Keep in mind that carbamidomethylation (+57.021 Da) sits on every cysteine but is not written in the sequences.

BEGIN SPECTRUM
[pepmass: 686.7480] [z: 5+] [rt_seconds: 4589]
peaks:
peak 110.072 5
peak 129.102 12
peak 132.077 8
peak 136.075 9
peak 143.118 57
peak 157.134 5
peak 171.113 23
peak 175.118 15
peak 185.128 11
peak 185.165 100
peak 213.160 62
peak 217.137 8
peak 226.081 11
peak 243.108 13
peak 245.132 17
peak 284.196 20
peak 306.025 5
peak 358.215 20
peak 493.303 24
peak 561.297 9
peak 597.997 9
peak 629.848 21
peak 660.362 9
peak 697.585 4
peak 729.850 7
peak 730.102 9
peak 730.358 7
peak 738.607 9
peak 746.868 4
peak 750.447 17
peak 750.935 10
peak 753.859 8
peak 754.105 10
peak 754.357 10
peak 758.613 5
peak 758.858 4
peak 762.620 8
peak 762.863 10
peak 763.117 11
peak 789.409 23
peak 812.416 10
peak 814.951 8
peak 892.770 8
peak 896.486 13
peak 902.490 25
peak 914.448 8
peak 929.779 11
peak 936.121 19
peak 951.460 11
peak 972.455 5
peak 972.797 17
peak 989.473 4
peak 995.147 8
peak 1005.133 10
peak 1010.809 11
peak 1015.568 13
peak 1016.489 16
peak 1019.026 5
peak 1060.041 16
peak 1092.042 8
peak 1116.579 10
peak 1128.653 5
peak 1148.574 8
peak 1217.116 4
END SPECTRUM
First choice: VLAVNQENEHLM[Oxidation]EDYEKLASDLLEWIRR 0.90
Formula: C150H237N41O49S; Error: +0.0 ppm; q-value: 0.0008; Protein match: Alpha-actinin-4 (ACTN4, O43707); Position in protein: 284-311; Organism: Homo sapiens; Neutral mass: 3428.704 Da; Order not fixed by the main ion series: V1-L2, N5-E7, N8-E9, M12-D14, K17-L18, A19-D21, L22-R27
Fragment matches:
ion	m/z
a2	185.17
b2	213.16
internal-AV-CO	143.12
y7(2+)	493.30
internal-AV	171.11
y10(2+)	629.85
b3	284.20
y12(2+)	750.45
y24(3+)	1016.49
y17-CH4SO(2+)	1060.04
y1	175.12
y14(2+)	896.49
internal-NQ	243.11
internal-LA	185.13
y18-CH4SO(2+)	1116.58
immonium Y	136.08
y14(3+)	598.00
y13(2+)	814.95
y17(2+)	1092.04
y18(2+)	1148.57
y21(3+)	892.77
internal-LA-CO	157.13
immonium H	110.07
y19(2+)	1217.12
Likely also present: LMLLLEVISGER, 2+, precursor 686.90. Ions: b2 245.13, b3 358.22, y5 561.30, y6 660.36, y7 789.41, y8 902.49

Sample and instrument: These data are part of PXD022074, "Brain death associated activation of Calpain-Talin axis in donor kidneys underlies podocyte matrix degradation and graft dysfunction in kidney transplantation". The sample is from Homo sapiens. Sample details: run type: fraction series; material: kidney cortex biopsy, pooled; fraction: gel slice 07. The protein sample was treated with trypsin for digestion. For these measurements the instrument was Q Exactive HF.